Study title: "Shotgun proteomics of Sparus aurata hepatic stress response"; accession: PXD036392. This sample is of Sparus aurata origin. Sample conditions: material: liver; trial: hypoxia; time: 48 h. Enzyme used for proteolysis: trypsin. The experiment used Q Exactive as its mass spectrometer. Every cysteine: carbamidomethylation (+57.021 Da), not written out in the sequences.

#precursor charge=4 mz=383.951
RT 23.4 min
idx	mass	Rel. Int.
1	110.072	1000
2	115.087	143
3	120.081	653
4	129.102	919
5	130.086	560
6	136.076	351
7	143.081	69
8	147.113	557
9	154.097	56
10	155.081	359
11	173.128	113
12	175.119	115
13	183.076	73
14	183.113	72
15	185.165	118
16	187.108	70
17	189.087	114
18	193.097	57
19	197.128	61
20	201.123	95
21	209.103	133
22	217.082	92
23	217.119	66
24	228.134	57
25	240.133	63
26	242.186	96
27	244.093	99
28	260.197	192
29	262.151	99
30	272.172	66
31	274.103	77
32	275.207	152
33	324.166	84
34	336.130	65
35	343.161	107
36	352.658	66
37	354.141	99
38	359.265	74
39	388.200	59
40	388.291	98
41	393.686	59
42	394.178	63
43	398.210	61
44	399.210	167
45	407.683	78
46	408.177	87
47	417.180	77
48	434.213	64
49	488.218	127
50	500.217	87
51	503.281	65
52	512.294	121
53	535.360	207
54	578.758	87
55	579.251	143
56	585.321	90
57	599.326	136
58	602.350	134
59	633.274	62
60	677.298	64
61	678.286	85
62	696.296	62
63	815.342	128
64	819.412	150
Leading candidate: QAAAHTDHVQDVLK 90%
Modified residues: none; Theoretical neutral mass: 1531.7743 Da; Bond coverage: 4 of 13; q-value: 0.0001; Protein: MICOS complex subunit MIC60 (IMMT, A0A671VUM2); Position in protein: 489-502; Protein's organism: Sparus aurata; Observed mass: 1531.775 Da; Order taken from the database: Q1-V9, Q10-D11
Fragment annotation: imm. H at 110.072, y1-H2O at 129.102, y1-NH3 at 130.086, y1 at 147.113, y2 at 260.197, b11-NH3^2 at 579.251, y5 at 602.350, b8-NH3 at 815.342, VQD internal at 343.161, HTD internal at 354.141, y2-H2O at 242.186, y5-NH3 at 585.321, b11-H2O^2 at 578.758, b8-NH3^2 at 408.177, b7-NH3 at 678.286, b4-H2O at 324.166, b8-H2O^2 at 407.683, y3 at 359.265, b2-NH3 at 183.076, HTD-H2O internal at 336.130, b7-H2O at 677.298
Likely co-fragmented peptide: LSEGYSIHSR (3+, m/z 383.53): y1 at 175.119, b2 at 201.123, y2 at 262.151, y3 at 399.210, y4 at 512.294, y5 at 599.326, y7 at 819.412